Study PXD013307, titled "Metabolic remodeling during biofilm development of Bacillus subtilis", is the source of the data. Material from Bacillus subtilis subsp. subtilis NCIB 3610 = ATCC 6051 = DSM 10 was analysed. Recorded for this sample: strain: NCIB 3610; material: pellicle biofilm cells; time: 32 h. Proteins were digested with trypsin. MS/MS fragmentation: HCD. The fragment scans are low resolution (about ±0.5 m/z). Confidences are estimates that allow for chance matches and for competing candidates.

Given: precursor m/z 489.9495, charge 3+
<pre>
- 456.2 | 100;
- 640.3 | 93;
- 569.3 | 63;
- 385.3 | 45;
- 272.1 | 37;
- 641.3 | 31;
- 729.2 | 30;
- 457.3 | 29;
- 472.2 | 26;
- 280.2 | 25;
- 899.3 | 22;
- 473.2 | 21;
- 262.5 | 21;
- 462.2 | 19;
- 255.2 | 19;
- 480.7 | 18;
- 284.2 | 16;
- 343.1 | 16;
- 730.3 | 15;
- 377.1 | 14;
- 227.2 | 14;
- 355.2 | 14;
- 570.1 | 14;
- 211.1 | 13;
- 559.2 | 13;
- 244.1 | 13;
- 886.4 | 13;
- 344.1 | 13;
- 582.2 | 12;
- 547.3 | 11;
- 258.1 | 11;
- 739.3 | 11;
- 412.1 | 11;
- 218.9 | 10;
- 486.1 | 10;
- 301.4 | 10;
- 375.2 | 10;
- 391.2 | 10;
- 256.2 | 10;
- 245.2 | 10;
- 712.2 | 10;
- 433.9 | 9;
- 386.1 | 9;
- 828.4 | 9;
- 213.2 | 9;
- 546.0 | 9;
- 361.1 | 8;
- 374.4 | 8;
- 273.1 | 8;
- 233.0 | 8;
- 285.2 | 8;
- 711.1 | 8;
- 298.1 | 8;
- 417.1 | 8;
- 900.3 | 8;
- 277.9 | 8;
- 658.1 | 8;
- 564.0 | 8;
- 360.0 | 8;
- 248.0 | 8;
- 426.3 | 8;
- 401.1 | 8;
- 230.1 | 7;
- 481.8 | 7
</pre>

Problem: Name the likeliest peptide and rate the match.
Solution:
1. GIGPEQFVALALPR - confident, 99%

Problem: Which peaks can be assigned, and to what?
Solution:
- 272.1: y_2
- 385.3: y_3
- 386.1: y_3 13C
- 456.2: y_4
- 457.3: y_4 13C
- 569.3: y_5
- 570.1: y_5 13C
- 582.2: b_6
- 640.3: y_6
- 641.3: y_6 13C
- 729.2: b_7
- 730.3: b_7 13C
- 739.3: y_7
- 828.4: b_8
- 886.4: y_8
- 899.3: b_9
- 900.3: b_9 13C

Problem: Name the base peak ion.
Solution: That's y_4 at m/z 456.2, in other words the last 4 residues (ALPR), charge 1+.